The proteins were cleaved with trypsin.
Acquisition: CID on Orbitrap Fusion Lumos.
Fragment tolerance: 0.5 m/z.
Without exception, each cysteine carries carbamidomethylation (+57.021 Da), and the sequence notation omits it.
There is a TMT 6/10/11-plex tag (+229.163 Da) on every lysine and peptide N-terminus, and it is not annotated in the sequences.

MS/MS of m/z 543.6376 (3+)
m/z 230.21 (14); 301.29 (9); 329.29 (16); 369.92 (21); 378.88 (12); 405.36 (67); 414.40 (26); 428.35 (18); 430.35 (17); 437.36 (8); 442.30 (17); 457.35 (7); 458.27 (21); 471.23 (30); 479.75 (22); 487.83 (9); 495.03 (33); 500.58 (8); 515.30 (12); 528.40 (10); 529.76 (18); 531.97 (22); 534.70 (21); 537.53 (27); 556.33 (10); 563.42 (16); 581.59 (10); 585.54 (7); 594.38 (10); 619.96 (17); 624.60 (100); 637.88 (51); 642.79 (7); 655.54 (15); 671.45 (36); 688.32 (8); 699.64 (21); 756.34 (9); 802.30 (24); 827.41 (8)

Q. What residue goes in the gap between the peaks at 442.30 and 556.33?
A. Gap 114.03: asparagine (N), residue mass 114.04.

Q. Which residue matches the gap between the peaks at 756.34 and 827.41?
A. The interval measures 71.07 and matches alanine (A), residue mass 71.04.

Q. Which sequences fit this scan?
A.
* VAAALTAMDNPLGR - 0.99

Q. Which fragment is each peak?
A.
b7-H2O^2+: 405.36
y6: 671.45
b3: 471.23
b9^2+: 537.53
b7^2+: 414.40
y7: 802.30
b12^2+: 699.64
y4: 442.30
b1: 329.29
b5: 655.54
b10^2+: 594.38
y5: 556.33
b9-H2O^2+: 528.40
y9^2+: 487.83
a1: 301.29
b6: 756.34
b7: 827.41
y8^2+: 437.36
b11^2+: 642.79
b10-H2O^2+: 585.54

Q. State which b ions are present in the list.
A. b1, b3, b5, b6, b7, b9, b10, b11 and b12.

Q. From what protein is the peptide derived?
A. Thymidine phosphorylase (Tymp, Q99N42), residues 252 to 265.